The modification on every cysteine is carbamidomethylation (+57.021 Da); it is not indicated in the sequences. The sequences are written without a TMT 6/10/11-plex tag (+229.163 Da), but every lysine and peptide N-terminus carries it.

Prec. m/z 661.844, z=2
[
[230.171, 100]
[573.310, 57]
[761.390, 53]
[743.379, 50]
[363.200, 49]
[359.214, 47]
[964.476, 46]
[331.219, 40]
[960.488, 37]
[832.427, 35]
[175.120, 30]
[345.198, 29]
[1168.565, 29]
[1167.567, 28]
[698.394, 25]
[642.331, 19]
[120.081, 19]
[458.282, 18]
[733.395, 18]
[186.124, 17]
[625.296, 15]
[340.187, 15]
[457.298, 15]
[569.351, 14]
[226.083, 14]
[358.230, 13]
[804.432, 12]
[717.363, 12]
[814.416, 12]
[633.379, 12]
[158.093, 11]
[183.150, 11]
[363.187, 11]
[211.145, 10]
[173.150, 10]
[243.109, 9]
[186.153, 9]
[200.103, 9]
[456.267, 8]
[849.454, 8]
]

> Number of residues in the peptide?
9 residues.

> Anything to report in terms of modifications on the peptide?
Yes, the peptide is modified: deamidation on N6.

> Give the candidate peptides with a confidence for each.
EPLEFN(+0.98)STR [very strong]

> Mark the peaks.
[(230.171, "tag ion"), (363.200, "y3"), (359.214, "b1"), (964.476, "y8"), (331.219, "a1"), (960.488, "b6"), (175.120, "y1"), (698.394, "b4"), (120.081, "imm(F)"), (625.296, "y5"), (340.187, "internal PLE"), (569.351, "b3"), (158.093, "y1-NH3"), (456.267, "b2")]

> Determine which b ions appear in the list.
b1, b2, b3, b4 and b6.

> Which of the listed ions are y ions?
y1, y3, y5 and y8.

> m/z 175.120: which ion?
The annotation at m/z 175.120 is y1, which stands for the last residue (R), charge 1+.

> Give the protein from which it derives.
Alpha-2,8-sialyltransferase 8E (St8sia5, P70126), residues 87 to 95.